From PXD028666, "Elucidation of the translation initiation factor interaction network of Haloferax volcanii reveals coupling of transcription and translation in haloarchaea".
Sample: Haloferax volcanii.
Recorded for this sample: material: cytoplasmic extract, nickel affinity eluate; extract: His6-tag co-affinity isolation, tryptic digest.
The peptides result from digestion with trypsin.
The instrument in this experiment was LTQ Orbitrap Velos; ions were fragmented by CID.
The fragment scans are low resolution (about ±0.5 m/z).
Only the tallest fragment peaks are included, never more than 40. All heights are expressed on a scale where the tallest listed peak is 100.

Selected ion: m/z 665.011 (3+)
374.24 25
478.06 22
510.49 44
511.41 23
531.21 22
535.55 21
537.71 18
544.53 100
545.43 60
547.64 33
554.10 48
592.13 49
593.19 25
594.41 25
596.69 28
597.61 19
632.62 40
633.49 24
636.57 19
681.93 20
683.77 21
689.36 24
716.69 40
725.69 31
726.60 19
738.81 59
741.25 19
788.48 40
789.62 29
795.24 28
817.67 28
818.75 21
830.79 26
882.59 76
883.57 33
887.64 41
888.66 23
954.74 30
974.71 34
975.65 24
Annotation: b9++ at 510.49, y14+++ at 537.71, y4 at 544.53, b10++ at 554.10, b13-H2O++ at 716.69, b13++ at 725.69, y6 at 788.48, b8 at 882.59, b8 13C at 883.57, y7 at 887.64, y7 13C at 888.66, y8 at 974.71, y8 13C at 975.65
Rank 1: RINQLAADHSVEDLQQR (90%)
Elemental formula: C82H137N29O29
Explained intensity: 42%
Bond coverage: 6 of 16
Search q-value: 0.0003
Protein: Sugar-specific transcriptional regulator TrmB (JK351_19115, A0A8T5CIX9)
Protein's organism: Haloferax volcanii
Stretches of unproven order: R1-N3, Q4-D8, E12-D13, L14-R17